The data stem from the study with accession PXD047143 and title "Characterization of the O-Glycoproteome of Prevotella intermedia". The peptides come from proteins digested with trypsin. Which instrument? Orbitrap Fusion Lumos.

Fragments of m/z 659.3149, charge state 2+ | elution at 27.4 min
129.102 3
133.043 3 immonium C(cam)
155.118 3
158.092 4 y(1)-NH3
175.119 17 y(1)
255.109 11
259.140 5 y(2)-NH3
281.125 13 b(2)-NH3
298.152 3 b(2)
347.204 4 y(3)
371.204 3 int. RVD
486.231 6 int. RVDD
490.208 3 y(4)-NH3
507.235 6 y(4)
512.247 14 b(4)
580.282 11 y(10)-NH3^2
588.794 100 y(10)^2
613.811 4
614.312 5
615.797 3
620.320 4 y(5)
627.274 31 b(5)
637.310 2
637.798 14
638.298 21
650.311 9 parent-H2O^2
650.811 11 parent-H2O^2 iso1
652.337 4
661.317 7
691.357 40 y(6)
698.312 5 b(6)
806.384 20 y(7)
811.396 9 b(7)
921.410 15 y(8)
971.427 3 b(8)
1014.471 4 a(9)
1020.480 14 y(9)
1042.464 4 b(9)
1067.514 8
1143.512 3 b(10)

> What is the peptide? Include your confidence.
[Delta:H(2)C(2)]-DRVDDALC[Carbamidomethyl]ATR, probability 85%